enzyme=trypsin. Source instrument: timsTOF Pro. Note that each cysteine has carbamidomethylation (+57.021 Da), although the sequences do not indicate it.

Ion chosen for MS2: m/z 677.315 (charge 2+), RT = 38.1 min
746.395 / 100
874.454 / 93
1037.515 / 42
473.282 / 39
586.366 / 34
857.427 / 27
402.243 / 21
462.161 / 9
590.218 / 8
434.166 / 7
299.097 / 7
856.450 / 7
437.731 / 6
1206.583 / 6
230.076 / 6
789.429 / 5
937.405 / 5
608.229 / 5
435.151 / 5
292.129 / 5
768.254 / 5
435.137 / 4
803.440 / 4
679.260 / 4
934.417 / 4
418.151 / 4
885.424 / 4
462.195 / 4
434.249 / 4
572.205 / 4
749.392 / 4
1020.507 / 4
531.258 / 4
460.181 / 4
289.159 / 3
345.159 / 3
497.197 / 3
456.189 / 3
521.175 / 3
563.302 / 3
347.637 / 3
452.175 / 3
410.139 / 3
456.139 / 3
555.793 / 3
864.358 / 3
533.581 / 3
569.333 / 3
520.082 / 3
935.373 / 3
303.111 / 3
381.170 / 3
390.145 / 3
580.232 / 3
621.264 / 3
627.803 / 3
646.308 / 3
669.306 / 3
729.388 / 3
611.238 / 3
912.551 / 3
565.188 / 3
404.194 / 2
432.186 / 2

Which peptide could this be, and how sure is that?
DGGSYQCLAINR
P(correct): 99%
Competing matches: nothing close

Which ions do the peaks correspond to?
b3 = 230.076, y2 = 289.159, YQ internal = 292.129, b4-H2O = 299.097, CLA internal = 345.159, y3 = 402.243, y7^2 = 437.731, b5-H2O = 462.161, y4 = 473.282, y5-NH3 = 569.333, a6 = 580.232, y5 = 586.366, b6-H2O = 590.218, b6 = 608.229, y6 = 746.395, b7 = 768.254, y7-NH3 = 857.427, y7 = 874.454, y8 = 1037.515

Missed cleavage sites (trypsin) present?
None present.